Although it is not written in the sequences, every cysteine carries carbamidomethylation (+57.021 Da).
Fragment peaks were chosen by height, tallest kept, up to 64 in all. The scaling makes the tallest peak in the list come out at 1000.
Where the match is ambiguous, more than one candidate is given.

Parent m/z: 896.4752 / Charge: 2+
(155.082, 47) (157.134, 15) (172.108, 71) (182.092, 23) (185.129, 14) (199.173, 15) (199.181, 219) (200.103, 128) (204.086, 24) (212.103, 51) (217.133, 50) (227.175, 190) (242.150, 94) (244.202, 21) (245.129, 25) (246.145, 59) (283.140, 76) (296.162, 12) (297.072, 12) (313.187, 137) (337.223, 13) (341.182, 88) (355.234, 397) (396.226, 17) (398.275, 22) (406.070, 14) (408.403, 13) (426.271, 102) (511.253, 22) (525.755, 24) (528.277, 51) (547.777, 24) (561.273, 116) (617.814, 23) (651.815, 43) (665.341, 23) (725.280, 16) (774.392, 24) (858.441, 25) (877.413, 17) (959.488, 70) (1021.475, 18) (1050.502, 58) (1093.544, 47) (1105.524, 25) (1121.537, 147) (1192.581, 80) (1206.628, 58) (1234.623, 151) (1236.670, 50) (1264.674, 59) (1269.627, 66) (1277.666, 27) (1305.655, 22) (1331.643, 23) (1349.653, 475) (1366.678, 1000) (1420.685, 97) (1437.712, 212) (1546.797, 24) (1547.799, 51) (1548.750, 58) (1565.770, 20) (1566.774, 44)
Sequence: ILQAPFYTRSSPNALN, probability 99%
PTMs: none
Chemical formula: C81H126N22O24
Calculated mass: 1790.9315 Da
Intensity explained: 76%
Backbone bonds with an ion: 8 of 15
Organism: Mus musculus
Measured neutral mass: 1790.936 Da
Order not shown by the fragments: F6-Y7, R9-S11, P12-A14, L15-N16
Peaks accounted for:
| m/z | ion |
|---|---|
| 157.13 | int AL-CO |
| 172.11 | int QA-CO |
| 185.13 | int AL |
| 199.18 | a2 |
| 200.10 | int QA |
| 212.10 | int PN |
| 217.13 | int PF-CO |
| 227.18 | b2 |
| 242.15 | int LQ |
| 245.13 | int PF |
| 246.15 | y2 |
| 283.14 | int PNA |
| 313.19 | int LQA |
| 337.22 | b3-H2O |
| 355.23 | b3 |
| 396.23 | int PNAL |
| 398.28 | a4 |
| 426.27 | b4 |
| 511.25 | y5-NH3 |
| 528.28 | y5 |
| 665.34 | int PFYTR |
| 858.44 | y8 |
| 959.49 | y9 |
| 1105.52 | y10-NH3 |
| 1236.67 | a11 |
| 1264.67 | b11 |
| 1269.63 | y11 |
| 1349.65 | y12-NH3 |
| 1366.68 | y12 |
| 1420.69 | y13-NH3 |
| 1437.71 | y13 |
| 1546.80 | b14 |
| 1548.75 | y14-NH3 |
| 1565.77 | y14 |

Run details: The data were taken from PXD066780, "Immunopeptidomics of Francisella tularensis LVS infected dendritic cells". Enzyme: none (no digestion step). Acquisition was done on Q Exactive.